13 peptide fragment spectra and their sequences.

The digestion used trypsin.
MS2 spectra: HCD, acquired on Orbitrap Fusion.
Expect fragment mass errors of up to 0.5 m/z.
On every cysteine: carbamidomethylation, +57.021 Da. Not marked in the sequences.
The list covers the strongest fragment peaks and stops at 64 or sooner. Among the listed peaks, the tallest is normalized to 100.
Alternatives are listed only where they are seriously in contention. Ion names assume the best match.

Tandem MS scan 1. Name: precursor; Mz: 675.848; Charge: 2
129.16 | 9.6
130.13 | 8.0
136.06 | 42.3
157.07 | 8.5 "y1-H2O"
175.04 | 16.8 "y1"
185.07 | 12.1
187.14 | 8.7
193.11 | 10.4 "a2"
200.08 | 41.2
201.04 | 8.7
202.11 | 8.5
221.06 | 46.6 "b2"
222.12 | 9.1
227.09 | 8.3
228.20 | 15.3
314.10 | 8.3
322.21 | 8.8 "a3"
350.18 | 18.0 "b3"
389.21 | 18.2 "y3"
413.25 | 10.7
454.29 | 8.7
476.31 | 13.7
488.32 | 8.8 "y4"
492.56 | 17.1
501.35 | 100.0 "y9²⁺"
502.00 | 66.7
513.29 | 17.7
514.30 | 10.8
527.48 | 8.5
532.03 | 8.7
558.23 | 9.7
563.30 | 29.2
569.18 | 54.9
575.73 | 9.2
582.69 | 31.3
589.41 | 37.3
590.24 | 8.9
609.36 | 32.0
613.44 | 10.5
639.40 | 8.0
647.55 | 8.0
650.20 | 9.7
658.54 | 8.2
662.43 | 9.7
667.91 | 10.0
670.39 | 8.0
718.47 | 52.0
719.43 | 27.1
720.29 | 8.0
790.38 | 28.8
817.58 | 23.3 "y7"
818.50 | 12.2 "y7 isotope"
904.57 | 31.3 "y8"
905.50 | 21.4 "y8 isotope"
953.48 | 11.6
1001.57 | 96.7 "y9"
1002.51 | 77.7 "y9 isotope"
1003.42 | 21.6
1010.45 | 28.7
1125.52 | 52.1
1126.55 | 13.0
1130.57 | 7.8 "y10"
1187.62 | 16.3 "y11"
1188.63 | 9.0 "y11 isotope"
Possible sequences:
- YGEPSIESVLTR [99%]
Molecular formula: C59H95N15O21
Backbone bonds with an ion: 8 of 11
Precursor neutral mass: 1349.681 Da

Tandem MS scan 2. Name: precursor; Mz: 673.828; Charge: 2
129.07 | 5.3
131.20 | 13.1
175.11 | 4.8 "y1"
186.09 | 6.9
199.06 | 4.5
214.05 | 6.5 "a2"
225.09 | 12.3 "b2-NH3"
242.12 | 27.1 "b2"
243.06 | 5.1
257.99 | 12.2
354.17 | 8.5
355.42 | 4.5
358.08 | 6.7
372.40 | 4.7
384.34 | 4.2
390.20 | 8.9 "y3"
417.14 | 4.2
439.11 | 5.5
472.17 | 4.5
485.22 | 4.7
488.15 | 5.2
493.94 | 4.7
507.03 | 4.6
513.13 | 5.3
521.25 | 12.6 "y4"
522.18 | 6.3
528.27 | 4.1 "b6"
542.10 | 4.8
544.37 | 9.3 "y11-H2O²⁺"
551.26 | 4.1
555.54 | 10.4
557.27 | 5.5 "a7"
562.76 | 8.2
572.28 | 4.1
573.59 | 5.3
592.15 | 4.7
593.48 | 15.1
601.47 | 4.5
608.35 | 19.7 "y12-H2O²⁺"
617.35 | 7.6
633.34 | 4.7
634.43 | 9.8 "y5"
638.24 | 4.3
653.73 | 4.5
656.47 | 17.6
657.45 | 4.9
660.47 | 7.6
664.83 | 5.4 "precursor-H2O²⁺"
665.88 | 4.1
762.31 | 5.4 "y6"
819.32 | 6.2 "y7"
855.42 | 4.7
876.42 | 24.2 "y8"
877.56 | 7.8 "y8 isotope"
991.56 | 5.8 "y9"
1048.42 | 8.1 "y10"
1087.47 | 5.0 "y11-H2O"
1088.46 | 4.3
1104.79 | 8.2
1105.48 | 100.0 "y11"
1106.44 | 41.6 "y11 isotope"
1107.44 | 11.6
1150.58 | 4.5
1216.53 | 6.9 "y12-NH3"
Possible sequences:
- IQGGDGGQLMNTR [99%]
Molecular formula: C53H91N19O20S
Backbone bonds with an ion: 10 of 12
Precursor neutral mass: 1345.641 Da

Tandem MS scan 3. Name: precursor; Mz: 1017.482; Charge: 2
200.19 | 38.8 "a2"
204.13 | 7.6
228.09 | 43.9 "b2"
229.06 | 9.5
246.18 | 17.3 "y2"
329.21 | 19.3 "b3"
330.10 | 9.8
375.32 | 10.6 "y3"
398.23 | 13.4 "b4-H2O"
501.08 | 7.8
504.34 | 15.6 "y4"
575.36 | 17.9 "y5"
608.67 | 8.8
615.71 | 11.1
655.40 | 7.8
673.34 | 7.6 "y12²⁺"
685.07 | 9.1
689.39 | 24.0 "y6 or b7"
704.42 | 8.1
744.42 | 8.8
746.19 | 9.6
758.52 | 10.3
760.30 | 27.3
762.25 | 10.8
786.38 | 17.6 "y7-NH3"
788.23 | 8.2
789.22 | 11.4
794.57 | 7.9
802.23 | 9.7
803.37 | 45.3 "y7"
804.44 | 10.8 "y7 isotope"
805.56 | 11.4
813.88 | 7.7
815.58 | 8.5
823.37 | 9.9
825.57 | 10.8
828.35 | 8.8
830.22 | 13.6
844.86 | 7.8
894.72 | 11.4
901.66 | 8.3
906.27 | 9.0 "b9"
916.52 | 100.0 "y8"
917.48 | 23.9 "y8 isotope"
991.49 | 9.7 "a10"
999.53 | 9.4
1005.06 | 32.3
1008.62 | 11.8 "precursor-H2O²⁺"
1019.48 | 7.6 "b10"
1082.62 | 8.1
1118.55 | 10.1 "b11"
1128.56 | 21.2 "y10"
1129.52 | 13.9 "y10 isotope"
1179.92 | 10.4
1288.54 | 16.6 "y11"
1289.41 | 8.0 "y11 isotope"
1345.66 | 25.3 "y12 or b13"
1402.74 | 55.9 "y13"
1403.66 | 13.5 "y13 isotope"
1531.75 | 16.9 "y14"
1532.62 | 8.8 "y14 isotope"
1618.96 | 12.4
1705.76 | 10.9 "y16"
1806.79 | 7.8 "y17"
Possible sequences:
- NITSSEGGCLVLNNAEEAR [99%]
Molecular formula: C81H136N26O33S
Backbone bonds with an ion: 14 of 18
Precursor neutral mass: 2032.949 Da

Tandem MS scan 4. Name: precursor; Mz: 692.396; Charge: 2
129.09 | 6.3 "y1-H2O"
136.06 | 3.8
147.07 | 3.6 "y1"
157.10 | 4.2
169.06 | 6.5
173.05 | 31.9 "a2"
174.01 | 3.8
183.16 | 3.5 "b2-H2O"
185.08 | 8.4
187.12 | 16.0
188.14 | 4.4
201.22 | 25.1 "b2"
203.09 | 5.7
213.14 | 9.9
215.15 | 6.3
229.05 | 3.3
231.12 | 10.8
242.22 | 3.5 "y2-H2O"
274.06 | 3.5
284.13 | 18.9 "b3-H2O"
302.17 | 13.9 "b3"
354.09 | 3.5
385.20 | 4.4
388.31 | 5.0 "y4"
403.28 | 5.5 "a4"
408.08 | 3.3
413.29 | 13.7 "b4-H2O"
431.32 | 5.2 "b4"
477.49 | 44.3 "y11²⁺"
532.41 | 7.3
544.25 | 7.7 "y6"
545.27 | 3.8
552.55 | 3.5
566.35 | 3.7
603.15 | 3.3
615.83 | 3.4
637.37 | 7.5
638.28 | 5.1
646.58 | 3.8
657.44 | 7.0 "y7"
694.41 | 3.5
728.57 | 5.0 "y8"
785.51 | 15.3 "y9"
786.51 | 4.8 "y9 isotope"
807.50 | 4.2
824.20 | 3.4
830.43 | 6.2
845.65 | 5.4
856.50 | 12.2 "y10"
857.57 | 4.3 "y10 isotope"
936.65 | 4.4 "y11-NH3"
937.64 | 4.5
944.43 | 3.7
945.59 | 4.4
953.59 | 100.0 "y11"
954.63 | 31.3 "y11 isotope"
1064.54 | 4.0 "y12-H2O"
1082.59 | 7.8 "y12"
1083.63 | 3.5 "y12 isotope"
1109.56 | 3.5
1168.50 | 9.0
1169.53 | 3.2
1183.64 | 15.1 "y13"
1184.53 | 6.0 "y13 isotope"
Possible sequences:
- SITEPAGALGVAGIK [99%]
Molecular formula: C61H106N16O20
Backbone bonds with an ion: 10 of 14
Precursor neutral mass: 1382.777 Da

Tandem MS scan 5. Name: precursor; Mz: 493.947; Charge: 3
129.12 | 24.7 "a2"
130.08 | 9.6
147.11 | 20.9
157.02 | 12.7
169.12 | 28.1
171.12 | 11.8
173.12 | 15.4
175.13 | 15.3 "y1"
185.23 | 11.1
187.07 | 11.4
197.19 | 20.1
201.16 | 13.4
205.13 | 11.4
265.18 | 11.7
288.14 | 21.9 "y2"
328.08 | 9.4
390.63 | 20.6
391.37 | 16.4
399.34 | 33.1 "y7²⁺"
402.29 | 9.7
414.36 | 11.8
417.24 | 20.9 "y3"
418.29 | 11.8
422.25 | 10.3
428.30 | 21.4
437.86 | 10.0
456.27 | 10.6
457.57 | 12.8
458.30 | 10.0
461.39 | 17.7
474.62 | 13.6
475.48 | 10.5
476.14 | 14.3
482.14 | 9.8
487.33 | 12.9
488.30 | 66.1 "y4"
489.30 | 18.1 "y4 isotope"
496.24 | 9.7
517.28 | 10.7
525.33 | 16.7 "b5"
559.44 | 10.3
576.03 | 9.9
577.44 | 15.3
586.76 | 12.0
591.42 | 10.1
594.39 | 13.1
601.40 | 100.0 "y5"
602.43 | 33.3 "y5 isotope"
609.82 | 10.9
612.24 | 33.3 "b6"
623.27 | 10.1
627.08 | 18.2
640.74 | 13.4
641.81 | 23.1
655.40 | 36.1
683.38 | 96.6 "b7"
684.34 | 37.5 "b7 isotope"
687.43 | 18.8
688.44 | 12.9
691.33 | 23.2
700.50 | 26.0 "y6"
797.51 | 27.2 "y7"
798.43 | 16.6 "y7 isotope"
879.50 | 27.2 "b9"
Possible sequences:
- GVRPDSAPVLAELR [99%]
Molecular formula: C64H110N20O20
Backbone bonds with an ion: 9 of 13
Precursor neutral mass: 1478.819 Da

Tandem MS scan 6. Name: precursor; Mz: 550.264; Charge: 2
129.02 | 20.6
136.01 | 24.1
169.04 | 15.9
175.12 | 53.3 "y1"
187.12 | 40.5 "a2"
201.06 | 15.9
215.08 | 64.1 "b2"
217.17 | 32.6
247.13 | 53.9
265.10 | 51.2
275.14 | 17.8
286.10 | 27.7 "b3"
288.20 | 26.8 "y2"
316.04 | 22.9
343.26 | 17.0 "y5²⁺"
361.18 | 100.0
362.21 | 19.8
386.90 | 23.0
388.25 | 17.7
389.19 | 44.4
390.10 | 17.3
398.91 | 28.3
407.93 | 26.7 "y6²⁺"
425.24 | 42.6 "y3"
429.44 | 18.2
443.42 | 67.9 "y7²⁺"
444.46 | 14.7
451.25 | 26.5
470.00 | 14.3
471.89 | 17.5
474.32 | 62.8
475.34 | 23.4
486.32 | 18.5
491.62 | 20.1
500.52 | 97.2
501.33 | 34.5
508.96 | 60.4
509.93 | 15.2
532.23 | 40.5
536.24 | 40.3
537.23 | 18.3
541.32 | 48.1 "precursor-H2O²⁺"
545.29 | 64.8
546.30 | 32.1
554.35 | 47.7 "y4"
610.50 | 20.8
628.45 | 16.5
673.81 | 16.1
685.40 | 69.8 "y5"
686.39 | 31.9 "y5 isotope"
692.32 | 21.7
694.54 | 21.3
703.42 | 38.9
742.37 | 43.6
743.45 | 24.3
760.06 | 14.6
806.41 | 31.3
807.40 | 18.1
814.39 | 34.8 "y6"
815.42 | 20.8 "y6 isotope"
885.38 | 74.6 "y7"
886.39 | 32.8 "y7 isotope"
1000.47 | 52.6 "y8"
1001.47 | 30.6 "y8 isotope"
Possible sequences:
- VDAEMEHLR [99%]
Molecular formula: C45H74N14O16S
Backbone bonds with an ion: 8 of 8
Precursor neutral mass: 1098.513 Da

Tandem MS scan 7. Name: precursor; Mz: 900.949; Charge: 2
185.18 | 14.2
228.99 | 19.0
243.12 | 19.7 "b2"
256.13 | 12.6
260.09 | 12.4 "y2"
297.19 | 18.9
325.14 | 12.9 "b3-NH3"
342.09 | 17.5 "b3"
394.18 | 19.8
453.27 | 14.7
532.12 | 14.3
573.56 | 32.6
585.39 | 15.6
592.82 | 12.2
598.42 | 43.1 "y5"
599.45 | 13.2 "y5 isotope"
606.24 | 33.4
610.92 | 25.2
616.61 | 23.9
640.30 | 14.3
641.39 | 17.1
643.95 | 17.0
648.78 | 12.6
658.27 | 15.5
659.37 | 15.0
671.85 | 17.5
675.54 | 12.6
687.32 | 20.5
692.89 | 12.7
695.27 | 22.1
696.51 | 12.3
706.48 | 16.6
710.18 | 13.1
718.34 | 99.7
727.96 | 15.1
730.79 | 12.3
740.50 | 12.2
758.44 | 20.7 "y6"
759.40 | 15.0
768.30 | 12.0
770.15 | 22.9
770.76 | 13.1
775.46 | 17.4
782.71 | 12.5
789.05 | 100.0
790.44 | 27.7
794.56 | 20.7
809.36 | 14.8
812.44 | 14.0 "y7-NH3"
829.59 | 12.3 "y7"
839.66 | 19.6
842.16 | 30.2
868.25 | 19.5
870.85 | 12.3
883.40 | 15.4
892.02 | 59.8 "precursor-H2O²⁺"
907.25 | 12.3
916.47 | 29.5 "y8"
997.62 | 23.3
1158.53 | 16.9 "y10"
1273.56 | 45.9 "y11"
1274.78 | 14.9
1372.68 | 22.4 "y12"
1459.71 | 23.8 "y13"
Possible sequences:
- QNVSVDNQSACPLQLK [99%]
Molecular formula: C74H125N23O27S
Backbone bonds with an ion: 10 of 15
Precursor neutral mass: 1799.883 Da

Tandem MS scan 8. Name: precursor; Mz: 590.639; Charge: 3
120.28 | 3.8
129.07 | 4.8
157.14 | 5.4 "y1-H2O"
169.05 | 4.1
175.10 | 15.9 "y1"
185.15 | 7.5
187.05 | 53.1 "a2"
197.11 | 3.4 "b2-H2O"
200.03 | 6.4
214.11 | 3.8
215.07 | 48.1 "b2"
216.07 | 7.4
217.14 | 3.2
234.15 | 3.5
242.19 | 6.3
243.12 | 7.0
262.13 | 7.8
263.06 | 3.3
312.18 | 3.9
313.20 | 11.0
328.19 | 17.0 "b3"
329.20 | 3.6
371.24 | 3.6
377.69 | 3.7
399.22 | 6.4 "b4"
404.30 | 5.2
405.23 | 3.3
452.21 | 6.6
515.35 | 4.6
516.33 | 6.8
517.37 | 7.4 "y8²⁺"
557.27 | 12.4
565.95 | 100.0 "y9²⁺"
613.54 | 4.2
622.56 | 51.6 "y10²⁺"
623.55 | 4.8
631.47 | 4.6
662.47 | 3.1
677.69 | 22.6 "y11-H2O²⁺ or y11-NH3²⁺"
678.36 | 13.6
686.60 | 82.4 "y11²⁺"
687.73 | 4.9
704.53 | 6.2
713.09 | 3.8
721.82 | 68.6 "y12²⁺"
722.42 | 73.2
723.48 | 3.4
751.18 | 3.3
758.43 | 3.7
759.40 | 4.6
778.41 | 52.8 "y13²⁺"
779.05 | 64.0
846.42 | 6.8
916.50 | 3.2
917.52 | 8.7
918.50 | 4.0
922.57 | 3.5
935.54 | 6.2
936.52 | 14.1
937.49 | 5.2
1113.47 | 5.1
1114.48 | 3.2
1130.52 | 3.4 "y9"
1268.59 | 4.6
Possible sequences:
- DVLAQLPTEEERVDR [99%]
Molecular formula: C74H124N22O28
Backbone bonds with an ion: 7 of 14
Precursor neutral mass: 1768.895 Da

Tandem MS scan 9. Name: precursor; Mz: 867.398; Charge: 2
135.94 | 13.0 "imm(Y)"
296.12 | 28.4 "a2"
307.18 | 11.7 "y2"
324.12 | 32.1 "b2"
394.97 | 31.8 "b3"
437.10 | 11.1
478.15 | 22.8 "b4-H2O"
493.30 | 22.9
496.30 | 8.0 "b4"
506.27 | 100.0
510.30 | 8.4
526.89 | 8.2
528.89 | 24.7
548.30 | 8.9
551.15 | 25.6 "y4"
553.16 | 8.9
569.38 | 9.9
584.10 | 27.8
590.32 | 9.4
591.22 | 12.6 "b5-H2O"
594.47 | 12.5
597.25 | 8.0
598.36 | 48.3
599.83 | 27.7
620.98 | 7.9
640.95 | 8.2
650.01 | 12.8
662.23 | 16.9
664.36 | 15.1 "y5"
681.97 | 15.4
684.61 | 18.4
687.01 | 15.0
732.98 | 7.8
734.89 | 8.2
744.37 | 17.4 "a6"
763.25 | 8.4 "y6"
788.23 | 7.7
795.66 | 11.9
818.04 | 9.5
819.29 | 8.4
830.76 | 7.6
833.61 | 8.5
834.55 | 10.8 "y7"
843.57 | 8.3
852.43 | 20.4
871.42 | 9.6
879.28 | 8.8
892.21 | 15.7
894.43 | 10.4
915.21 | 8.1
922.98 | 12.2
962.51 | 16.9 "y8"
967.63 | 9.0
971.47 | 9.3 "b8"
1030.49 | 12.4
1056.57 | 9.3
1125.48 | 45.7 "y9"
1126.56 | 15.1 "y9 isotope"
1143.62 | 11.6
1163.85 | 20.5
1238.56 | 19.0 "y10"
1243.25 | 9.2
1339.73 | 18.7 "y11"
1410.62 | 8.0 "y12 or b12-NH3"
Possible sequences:
- CYATIYQAVIEDCK [99%]
Molecular formula: C75H116N18O25S2
Backbone bonds with an ion: 10 of 13
Precursor neutral mass: 1732.781 Da

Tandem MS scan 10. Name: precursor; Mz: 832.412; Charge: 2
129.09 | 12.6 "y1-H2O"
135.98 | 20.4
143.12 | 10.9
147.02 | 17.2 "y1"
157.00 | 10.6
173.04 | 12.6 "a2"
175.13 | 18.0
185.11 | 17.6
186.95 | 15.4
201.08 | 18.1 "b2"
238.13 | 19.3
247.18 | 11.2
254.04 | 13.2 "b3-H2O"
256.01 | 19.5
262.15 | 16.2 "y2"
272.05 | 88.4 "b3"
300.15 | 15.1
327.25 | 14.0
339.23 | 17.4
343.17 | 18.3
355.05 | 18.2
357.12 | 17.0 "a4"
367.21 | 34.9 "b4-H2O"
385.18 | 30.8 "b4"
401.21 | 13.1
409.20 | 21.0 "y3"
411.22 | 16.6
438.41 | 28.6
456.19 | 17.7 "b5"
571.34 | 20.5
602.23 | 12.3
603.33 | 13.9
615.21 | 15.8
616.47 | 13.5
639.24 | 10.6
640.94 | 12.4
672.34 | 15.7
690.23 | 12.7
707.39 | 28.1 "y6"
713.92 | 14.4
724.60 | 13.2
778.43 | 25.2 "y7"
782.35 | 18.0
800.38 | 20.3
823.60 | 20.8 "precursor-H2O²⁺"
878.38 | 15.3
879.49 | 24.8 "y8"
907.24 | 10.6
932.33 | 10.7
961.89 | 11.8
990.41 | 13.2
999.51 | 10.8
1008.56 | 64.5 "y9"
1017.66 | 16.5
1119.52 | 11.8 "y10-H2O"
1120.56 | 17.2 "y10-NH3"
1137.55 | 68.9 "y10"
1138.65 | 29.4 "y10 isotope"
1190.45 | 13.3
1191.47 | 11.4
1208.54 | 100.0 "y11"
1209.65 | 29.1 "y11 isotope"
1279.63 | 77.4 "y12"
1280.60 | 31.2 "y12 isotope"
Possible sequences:
- EAALAAEETANALFDK [99%]
Molecular formula: C72H114N18O27
Backbone bonds with an ion: 12 of 15
Precursor neutral mass: 1662.809 Da

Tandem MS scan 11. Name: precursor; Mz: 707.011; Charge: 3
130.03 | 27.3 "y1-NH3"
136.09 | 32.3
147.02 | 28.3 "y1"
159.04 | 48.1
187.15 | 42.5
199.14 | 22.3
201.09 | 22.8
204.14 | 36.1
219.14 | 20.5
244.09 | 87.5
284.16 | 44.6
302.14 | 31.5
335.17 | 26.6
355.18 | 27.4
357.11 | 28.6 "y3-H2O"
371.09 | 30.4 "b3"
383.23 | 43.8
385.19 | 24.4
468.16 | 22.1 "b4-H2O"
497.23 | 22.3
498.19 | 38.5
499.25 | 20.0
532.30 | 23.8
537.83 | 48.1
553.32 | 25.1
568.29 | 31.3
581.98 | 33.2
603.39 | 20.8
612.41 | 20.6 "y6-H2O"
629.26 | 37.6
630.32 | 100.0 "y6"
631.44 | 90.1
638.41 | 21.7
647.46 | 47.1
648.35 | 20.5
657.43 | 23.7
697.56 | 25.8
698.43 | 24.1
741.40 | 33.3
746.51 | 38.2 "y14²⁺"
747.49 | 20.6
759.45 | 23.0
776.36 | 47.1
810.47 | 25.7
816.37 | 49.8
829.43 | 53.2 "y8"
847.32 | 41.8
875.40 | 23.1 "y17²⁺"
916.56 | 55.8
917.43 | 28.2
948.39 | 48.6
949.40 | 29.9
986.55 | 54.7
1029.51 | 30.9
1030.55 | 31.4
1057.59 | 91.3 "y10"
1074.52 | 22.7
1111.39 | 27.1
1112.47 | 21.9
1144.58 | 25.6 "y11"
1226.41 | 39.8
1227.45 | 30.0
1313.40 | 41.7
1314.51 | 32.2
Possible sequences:
- QLEDAAFEASDLAQPASDLK [90%]
Molecular formula: C91H143N23O35
Backbone bonds with an ion: 7 of 19
Precursor neutral mass: 2118.011 Da

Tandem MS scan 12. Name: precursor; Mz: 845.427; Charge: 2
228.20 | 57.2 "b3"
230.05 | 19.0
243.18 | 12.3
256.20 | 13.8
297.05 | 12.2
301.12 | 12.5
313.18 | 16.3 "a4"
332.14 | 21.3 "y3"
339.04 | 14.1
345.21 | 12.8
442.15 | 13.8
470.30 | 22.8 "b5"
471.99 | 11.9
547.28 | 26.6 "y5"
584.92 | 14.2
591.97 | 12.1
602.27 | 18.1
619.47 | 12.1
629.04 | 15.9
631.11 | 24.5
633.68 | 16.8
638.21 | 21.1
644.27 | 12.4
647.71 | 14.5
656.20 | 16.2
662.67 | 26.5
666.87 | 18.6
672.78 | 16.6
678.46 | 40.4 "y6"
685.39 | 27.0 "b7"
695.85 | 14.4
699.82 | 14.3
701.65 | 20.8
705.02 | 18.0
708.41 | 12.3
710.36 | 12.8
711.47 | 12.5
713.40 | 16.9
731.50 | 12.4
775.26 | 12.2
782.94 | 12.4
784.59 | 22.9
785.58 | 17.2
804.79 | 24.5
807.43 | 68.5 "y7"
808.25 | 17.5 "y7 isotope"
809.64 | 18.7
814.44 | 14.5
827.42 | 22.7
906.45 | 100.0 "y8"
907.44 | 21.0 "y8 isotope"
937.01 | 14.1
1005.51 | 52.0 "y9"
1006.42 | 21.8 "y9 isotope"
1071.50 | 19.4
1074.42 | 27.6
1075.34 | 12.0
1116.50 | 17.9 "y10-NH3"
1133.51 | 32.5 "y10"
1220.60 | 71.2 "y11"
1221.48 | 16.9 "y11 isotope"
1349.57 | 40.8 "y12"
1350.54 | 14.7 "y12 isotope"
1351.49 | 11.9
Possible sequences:
- AGVLESQVVEMSQGQK [99%]
Molecular formula: C70H120N20O26S
Backbone bonds with an ion: 10 of 15
Precursor neutral mass: 1688.839 Da

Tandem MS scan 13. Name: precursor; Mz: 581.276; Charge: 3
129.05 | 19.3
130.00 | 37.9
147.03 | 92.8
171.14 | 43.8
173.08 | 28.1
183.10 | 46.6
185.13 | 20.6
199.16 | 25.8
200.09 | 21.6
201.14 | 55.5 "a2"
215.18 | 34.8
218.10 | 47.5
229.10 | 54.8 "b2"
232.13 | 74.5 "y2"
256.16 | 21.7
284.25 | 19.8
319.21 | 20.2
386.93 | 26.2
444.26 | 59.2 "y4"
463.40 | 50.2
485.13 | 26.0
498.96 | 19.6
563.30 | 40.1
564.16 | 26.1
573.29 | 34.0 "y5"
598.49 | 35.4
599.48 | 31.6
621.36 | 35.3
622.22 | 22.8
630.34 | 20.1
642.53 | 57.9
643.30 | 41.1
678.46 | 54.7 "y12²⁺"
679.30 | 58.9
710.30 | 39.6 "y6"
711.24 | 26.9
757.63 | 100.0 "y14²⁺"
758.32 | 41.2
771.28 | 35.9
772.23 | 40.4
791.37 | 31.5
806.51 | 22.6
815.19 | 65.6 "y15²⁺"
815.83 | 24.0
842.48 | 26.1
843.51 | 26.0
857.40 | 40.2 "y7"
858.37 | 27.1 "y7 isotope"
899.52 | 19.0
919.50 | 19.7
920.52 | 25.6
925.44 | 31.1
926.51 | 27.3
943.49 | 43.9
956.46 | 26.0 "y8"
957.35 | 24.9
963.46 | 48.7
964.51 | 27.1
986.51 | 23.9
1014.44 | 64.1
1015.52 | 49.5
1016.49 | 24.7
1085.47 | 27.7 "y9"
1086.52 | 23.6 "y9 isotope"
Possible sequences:
- LDGTAAQEVFHEPDGR [99%]
Molecular formula: C74H112N22O27
Backbone bonds with an ion: 10 of 15
Precursor neutral mass: 1740.806 Da